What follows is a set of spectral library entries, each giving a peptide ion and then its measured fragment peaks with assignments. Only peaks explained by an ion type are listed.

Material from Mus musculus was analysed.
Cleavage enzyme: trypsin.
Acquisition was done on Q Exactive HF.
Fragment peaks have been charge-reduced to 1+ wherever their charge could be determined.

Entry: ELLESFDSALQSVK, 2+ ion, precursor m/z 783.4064
(147.11 5) "y1"; (215.14 61) "a2"; (225.12 9) "b2-18"; (243.13 95) "b2"; (246.18 10) "y2"; (333.21 17) "y3"; (338.21 7) "b3-18"; (350.14 8) "internal SFD"
(461.27 13) "y4"; (847.45 39) "y8"; (994.52 15) "y9"; (995.52 17) "y9+i"; (1081.55 100) "y10"; (1210.59 59) "y11"; (1323.67 11) "y12"
ID confidence: confident

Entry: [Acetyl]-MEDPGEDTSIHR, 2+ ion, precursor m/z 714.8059
(174.06 3) "b1"; (175.12 7) "y1"; (227.07 5) "internal ED-18"; (245.08 10) "internal ED"; (303.10 8) "b2"; (613.34 7) "y5"; (728.37 13) "y6"; (914.44 6) "y8"
(1011.49 100) "y9"
ID confidence: confident

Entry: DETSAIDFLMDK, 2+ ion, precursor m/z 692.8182
(147.11 21) "y1"; (217.08 100) "a2"; (245.08 98) "b2"; (260.12 6) "internal TSA"; (262.14 17) "y2"; (328.11 8) "b3-18"; (346.12 12) "b3"; (376.19 15) "internal IDF"
(393.18 30) "y3"; (506.27 7) "y4"; (653.33 19) "y5"; (768.36 10) "y6"; (881.45 68) "y7"; (952.48 45) "y8"; (1039.51 75) "y9"; (1140.57 62) "y10"
ID confidence: confident

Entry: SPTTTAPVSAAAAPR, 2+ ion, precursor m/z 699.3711
(157.10 5) "a2"; (175.12 2) "y1"; (185.09 4) "b2"; (355.20 3) "internal APVS"; (470.22 6) "b5-18"; (485.28 3) "y5"; (638.32 4) "b7-18"; (839.47 100) "y9"
(910.51 33) "y10"; (1011.56 22) "y11"; (1112.61 16) "y12"
ID confidence: confident

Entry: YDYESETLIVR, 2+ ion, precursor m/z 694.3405
(175.12 12) "y1"; (217.08 1) "internal ES"; (251.10 29) "a2"; (257.16 1) "y2-17"; (261.09 1) "b2-18"; (265.12 10) "internal YE-28"; (274.19 9) "y2"; (279.10 44) "b2"
(293.11 15) "internal YE"; (380.14 2) "internal YES"; (387.27 7) "y3"; (408.14 2) "internal DYE"; (442.16 10) "b3"; (500.36 7) "y4"; (601.40 22) "y5"; (730.45 22) "y6"
(799.47 4) "y7-18"; (800.46 2) "y7-17"; (817.48 100) "y7"; (928.51 11) "y8-18"; (946.52 60) "y8"; (1109.59 47) "y9"; (1206.60 1) "y10-18"; (1224.61 24) "y10"
ID confidence: confident